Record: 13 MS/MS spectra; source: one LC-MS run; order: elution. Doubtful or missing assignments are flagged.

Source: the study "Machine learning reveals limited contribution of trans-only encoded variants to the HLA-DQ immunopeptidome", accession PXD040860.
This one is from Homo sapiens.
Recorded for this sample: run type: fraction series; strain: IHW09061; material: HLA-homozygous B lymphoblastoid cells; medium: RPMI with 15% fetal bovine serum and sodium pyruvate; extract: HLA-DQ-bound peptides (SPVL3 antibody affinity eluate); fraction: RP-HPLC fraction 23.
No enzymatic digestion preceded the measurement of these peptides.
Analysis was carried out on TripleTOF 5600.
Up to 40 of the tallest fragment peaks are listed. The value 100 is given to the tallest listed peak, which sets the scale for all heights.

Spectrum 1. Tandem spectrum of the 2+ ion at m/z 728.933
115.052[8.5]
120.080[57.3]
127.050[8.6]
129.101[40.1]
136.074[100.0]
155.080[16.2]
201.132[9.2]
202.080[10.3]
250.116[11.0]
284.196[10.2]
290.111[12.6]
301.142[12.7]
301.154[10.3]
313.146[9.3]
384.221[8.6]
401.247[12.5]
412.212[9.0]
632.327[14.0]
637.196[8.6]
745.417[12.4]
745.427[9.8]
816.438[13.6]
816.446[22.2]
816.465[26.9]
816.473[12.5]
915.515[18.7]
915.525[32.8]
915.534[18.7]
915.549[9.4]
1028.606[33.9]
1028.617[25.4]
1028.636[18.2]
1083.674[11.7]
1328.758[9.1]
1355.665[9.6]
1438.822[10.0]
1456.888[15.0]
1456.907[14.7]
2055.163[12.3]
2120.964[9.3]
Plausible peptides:
1) KSNVIVALARDSLA (fairly confident, 90%)
Mods: none | Species: Homo sapiens | Precursor neutral mass: 1455.851 Da
Labelled peaks:
284.20 int. IVA
313.15 b(3)-NH3
412.21 b(4)-NH3
632.33 y(6)
745.42 y(7)
816.47 y(8)
915.53 y(9)
1028.61 y(10)
1328.76 y(13)

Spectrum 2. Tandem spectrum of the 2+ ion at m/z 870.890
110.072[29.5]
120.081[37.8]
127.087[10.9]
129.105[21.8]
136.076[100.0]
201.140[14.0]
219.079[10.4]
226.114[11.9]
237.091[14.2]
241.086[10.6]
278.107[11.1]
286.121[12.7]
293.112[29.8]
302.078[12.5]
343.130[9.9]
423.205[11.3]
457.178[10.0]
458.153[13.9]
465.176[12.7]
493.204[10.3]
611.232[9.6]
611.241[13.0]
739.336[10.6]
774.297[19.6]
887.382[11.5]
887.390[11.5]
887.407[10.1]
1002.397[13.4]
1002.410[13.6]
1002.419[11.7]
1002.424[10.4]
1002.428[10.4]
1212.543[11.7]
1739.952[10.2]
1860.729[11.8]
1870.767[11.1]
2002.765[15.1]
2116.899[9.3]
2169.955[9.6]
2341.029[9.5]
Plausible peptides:
1) HGSEEAYIDPIAM[+15.9949]EY (fairly confident, 90%)
Mods: oxidation on M13 | Species: Homo sapiens | Precursor neutral mass: 1739.765 Da
Labelled peaks:
110.07 imm. H
136.08 imm. Y
293.11 y(2)-H2O
458.15 y(3)
611.24 b(6)
739.34 y(6)
774.30 b(7)
887.39 b(8)
1002.42 b(9)
1212.54 b(11)

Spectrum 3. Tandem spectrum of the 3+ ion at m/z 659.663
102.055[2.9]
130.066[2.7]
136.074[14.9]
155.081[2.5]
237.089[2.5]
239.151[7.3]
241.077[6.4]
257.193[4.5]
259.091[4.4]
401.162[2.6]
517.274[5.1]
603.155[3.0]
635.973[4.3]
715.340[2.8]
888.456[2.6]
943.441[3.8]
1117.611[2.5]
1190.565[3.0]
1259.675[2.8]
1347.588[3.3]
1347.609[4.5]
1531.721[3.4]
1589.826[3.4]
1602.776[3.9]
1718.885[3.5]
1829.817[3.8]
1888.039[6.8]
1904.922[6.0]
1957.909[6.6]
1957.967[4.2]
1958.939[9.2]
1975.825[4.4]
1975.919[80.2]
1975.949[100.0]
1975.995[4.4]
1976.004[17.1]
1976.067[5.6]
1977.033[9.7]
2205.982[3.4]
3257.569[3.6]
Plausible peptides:
1) EEELRRFEEELAAREA (fairly confident, 90%)
Mods: none | Species: Homo sapiens | Precursor neutral mass: 1975.967 Da
Labelled peaks:
102.06 a(1)
259.09 b(2)
517.27 y(5)
888.46 y(8)
1347.61 b(10)
1531.72 b(12)
1589.83 y(13)
1602.78 b(13)
1718.89 y(14)

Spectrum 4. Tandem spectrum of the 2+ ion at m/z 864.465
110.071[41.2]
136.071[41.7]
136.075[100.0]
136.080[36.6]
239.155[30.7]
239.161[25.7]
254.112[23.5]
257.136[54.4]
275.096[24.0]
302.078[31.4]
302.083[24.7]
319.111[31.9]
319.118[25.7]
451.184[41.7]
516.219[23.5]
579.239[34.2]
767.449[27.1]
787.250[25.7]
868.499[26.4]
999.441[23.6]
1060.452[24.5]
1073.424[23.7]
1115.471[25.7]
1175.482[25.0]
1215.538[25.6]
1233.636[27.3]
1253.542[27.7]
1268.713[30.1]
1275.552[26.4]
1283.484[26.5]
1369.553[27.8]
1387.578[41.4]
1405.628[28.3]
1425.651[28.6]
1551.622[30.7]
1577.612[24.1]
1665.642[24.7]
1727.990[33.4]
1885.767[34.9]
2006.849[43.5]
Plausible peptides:
1) RNQLALATWTIQGAAN (tentative, 60%)
2) none of these (tentative, 40%)
Precursor neutral mass: 1726.915 Da
Labelled peaks:
767.45 b(7)
868.50 b(8)
1268.71 b(11)

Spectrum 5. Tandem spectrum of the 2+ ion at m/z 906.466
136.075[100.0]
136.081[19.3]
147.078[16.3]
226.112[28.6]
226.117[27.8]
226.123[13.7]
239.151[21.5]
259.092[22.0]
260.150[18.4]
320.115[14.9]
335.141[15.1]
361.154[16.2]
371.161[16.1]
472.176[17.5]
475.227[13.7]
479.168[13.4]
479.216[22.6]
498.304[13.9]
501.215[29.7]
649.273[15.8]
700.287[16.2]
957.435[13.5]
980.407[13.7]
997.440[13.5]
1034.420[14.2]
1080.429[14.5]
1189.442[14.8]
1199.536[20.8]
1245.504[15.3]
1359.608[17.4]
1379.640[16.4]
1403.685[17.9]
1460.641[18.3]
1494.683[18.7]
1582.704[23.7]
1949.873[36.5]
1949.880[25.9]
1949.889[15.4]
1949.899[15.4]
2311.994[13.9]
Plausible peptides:
1) LAAKNLTDFAEQYSIQ (tentative, 60%)
2) none of these (tentative, 40%)
Precursor neutral mass: 1810.917 Da
Labelled peaks:
136.08 imm. Y
147.08 y(1)
498.30 b(5)

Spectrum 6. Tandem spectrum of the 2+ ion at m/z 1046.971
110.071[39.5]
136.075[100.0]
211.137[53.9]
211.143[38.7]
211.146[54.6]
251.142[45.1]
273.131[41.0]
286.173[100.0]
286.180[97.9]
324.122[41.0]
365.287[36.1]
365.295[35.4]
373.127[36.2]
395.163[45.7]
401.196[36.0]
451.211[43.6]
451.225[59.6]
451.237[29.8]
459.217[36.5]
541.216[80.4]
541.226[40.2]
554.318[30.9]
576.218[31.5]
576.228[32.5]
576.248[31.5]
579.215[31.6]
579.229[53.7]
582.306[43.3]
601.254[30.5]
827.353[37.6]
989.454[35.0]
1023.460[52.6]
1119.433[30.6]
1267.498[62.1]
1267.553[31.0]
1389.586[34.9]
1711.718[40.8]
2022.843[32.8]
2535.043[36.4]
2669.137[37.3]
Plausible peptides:
1) EDPAYLHYYDPAGAEDPLG (fairly confident, 90%)
Mods: none | Species: Homo sapiens | Precursor neutral mass: 2091.927 Da
Labelled peaks:
110.07 imm. H
136.08 imm. Y
286.17 y(3)
324.12 b(3)-H2O
395.16 b(4)-H2O
401.20 y(4)
541.23 int. PAGAED
576.23 b(5)
579.22 int. HYYD
989.45 b(8)
1267.55 y(12)

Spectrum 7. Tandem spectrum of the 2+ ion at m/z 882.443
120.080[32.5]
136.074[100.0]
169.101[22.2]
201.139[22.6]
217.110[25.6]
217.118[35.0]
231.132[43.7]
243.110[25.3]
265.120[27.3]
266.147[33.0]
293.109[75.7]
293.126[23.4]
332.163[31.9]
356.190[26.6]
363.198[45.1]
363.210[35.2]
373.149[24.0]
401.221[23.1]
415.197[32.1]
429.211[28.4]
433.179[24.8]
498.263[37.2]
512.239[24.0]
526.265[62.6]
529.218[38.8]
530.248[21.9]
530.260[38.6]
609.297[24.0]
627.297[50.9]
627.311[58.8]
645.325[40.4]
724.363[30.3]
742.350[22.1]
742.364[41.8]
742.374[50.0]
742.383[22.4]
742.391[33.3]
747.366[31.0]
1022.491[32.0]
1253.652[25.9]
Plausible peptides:
1) YEVINQFQPPPAYTP (fairly confident, 90%)
Mods: none | Species: Homo sapiens | Precursor neutral mass: 1762.871 Da
Labelled peaks:
120.08 imm. F
136.07 imm. Y
217.12 y(2)
265.12 a(2)
266.15 int. PPA
293.11 b(2)
356.19 int. INQ
429.21 int. PPAY
526.27 int. PPPAY
530.26 y(5)-H2O
627.31 y(6)-H2O
645.33 y(6)
724.36 y(7)-H2O
742.37 y(7)
747.37 b(6)
1022.49 b(8)

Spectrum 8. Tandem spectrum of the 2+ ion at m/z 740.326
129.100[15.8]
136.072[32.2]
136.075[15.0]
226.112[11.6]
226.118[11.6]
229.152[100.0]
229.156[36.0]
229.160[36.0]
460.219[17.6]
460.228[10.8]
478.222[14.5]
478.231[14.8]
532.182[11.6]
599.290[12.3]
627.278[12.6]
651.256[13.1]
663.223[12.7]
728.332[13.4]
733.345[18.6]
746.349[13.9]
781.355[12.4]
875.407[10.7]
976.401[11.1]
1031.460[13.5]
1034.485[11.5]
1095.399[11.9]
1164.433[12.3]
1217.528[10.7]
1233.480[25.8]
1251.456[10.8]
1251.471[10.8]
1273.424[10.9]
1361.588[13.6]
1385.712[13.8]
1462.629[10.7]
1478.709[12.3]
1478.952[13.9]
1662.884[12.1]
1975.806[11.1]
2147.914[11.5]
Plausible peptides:
1) EPLSSMTDDMGSPL (fairly confident, 90%)
Mods: none | Species: Homo sapiens | Precursor neutral mass: 1478.637 Da
Labelled peaks:
229.16 y(2)
627.28 b(6)-H2O
728.33 b(7)-H2O
746.35 b(7)
976.40 b(9)
1164.43 b(11)
1233.48 b(12)-H2O
1251.47 b(12)

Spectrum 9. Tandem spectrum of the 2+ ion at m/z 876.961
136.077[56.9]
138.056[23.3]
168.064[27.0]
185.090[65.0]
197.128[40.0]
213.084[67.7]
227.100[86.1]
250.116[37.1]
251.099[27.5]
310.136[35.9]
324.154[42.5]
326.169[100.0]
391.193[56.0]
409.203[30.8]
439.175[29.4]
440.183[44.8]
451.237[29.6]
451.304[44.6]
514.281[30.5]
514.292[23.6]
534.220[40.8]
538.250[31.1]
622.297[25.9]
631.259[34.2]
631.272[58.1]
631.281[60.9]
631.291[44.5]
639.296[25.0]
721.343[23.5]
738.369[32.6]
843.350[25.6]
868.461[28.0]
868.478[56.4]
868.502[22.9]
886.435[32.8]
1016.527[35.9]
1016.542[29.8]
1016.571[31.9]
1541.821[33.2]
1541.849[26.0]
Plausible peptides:
1) DPPEVTVFPKEPVELG (confident, 99%)
Mods: none | Species: Homo sapiens | Precursor neutral mass: 1751.907 Da
Labelled peaks:
185.09 a(2)
213.08 b(2)
310.14 b(3)
324.15 int. PPE
326.17 int. PEV
439.18 b(4)
514.29 y(5)
538.25 b(5)
639.30 b(6)
738.37 b(7)
868.48 y(8)

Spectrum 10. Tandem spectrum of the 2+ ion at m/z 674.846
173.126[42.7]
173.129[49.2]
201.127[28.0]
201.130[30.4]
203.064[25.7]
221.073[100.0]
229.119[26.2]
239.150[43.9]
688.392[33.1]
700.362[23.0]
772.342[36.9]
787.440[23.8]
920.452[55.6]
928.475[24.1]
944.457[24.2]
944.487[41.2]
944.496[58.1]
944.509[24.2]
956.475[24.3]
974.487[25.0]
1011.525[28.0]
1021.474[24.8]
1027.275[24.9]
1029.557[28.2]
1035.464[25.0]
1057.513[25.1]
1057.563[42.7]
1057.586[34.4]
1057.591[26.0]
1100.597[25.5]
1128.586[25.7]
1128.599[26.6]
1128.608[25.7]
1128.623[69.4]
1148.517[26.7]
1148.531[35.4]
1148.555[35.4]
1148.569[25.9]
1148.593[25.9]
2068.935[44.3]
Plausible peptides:
1) TVLDMRDILASD (confident, 99%)
Mods: none | Species: Homo sapiens | Precursor neutral mass: 1347.677 Da
Labelled peaks:
173.13 a(2)
201.13 b(2)
203.06 y(2)-H2O
221.07 y(2)
920.45 y(8)
944.49 b(8)
1035.46 y(9)
1057.56 b(9)
1128.61 b(10)
1148.56 y(10)

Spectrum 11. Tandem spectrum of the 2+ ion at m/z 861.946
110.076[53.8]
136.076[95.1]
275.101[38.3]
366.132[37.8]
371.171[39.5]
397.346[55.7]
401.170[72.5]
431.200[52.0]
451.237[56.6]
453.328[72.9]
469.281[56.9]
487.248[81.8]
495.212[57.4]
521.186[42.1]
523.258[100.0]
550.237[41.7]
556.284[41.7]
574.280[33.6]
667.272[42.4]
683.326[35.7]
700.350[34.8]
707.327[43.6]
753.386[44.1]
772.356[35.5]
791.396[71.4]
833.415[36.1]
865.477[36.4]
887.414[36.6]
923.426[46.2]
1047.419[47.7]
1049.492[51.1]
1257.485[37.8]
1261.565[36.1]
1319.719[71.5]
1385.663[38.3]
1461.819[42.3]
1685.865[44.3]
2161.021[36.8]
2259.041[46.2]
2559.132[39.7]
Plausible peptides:
1) LLEMLSLHPDVAAAEN (tentative, 60%)
2) none of these (tentative, 40%)
Precursor neutral mass: 1721.877 Da
Labelled peaks:
574.28 y(6)
923.43 y(9)
1319.72 b(12)

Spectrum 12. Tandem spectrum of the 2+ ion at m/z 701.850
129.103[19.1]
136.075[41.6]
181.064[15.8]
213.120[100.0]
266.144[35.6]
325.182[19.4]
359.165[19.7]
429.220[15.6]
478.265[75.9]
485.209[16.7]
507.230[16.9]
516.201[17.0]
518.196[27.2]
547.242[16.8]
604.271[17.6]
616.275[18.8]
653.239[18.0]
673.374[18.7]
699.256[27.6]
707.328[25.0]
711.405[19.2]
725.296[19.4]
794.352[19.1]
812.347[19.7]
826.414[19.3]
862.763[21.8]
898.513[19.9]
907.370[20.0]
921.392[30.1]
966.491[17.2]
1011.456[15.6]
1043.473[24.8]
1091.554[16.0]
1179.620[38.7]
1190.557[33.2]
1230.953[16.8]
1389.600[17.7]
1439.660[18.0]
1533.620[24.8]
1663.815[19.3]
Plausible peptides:
1) EDYAGYIIPPAPP (fairly confident, 90%)
Mods: none | Species: Homo sapiens | Precursor neutral mass: 1401.685 Da
Labelled peaks:
136.08 imm. Y
213.12 y(2)
478.27 y(5)
518.20 b(5)-H2O
699.26 b(6)
812.35 b(7)
1190.56 b(11)

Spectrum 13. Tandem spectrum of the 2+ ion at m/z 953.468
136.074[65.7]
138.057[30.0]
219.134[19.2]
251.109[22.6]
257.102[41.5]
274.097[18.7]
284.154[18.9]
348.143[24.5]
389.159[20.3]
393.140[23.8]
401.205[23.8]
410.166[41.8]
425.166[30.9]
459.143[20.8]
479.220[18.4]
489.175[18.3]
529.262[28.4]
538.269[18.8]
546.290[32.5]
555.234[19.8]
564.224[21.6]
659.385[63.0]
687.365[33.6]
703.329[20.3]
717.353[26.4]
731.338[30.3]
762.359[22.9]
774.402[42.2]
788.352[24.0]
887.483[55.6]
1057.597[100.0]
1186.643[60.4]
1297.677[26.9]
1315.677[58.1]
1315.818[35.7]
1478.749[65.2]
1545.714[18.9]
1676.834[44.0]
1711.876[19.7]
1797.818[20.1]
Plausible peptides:
1) DNPTYEEGLIDNSGLRL (confident, 99%)
Mods: none | Species: Homo sapiens | Precursor neutral mass: 1904.921 Da
Labelled peaks:
136.07 imm. Y
410.17 b(4)-H2O
659.39 y(6)
774.40 y(7)
887.48 y(8)
1057.60 y(10)
1186.64 y(11)
1297.68 y(12)-H2O
1315.68 y(12)
1478.75 y(13)
1676.83 y(15)